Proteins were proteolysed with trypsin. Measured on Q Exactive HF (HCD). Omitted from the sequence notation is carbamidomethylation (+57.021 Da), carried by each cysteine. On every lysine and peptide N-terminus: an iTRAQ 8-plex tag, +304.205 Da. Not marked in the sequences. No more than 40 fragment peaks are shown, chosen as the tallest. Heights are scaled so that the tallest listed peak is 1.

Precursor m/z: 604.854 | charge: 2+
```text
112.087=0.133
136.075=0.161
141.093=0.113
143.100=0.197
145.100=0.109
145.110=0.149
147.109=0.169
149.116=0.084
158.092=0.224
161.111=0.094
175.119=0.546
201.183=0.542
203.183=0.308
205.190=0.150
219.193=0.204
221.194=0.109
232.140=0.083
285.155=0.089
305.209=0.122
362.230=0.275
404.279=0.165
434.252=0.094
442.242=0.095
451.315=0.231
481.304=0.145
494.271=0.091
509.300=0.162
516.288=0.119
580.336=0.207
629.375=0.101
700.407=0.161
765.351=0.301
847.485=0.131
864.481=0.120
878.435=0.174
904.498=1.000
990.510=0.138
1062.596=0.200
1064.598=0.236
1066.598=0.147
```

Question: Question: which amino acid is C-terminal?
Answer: R = arginine.

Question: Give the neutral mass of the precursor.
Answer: It is 1207.693 Da, since (m/z − 1.00728) × 2 gives that value.

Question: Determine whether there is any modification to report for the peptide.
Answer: No.

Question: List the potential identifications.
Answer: GFALGNLGR (99%)

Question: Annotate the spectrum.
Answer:
112.087,immonium R-17
158.092,y1-17
175.119,y1
232.140,y2
285.155,internal LGN
362.230,b1
442.242,y4-17
481.304,a2
509.300,b2
516.288,y5
580.336,b3
629.375,y6
700.407,y7
847.485,y8
864.481,b6

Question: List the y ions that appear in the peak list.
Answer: y1, y2, y5, y6, y7 and y8.

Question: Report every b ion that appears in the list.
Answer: b1, b2, b3 and b6.